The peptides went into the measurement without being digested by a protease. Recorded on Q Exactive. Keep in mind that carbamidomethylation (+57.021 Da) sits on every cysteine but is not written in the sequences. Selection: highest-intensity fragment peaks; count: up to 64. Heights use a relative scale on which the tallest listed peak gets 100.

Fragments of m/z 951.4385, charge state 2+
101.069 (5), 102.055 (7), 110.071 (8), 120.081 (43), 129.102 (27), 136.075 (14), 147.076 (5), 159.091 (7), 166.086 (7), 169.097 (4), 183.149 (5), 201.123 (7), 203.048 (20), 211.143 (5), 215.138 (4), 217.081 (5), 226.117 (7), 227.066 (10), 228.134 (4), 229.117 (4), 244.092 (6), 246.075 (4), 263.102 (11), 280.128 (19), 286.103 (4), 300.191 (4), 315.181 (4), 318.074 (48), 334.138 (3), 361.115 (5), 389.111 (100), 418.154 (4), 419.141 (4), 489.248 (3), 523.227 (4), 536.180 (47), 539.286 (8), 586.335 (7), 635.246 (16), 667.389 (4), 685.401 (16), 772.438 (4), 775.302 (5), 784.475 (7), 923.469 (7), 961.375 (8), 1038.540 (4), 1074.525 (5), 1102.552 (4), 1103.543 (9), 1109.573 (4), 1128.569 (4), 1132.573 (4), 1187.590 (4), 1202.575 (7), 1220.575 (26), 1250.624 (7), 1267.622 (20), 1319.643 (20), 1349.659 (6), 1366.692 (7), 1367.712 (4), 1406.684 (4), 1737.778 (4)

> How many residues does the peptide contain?
A total of 16 residues.

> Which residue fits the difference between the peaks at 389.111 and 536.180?
Here the gap is 147.069, a match for phenylalanine (F) with its residue mass of 147.068.

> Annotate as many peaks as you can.
102.055: immonium E
120.081: immonium F
159.091: immonium W
166.086: y1
203.048: b1
217.081: internal SE
244.092: internal EN
263.102: y2-NH3
280.128: y2
300.191: internal LVS
315.181: internal WK
318.074: b2
334.138: internal DAF
361.115: a3
389.111: b3
418.154: internal SSEN
536.180: b4
635.246: b5
775.302: b7-H2O
961.375: b8-H2O
1220.575: b10
1267.622: y11
1319.643: b11
1349.659: y12-NH3
1366.692: y12
1406.684: b12

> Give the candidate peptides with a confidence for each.
(+42.01)-CDAFVGTWKLVSSENF
Probability: 0.99
Competing matches: none

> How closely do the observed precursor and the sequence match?
The calculated m/z comes out at 951.4406, for an error of -2.2 ppm.

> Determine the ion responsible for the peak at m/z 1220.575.
Assignment for m/z 1220.575: b10, i.e. the first 10 residues (CDAFVGTWKL), charge 1+.

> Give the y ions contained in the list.
y1, y2, y11 and y12.

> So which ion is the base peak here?
Peak at m/z 389.111, assigned b3: the first 3 residues (CDA), charge 1+.